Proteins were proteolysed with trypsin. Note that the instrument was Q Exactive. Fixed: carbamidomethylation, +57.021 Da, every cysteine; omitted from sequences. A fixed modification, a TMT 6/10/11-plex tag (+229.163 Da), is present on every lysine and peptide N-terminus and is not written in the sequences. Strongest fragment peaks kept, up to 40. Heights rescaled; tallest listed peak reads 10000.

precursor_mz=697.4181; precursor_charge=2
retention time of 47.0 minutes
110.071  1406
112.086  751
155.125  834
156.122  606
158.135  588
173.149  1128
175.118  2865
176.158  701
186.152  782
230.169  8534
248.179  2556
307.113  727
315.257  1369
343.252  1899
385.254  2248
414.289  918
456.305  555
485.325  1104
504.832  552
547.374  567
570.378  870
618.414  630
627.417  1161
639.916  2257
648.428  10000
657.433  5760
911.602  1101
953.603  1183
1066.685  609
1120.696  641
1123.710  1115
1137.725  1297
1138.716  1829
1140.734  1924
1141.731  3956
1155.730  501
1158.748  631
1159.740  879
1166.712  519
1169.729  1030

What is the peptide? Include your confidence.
{"LAAKS[Phospho]PIR": "high, 99%"}

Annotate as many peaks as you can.
648.43 prec-H3PO4++
230.17 cleaved tag
175.12 y1+
385.25 y3+
343.25 b1+
315.26 a1+
953.60 y7-H3PO4+
485.33 b3+
911.60 b5-H3PO4+
414.29 b2+
112.09 Imm-R-NH3
456.31 b5-H3PO4++
504.83 b6-H3PO4++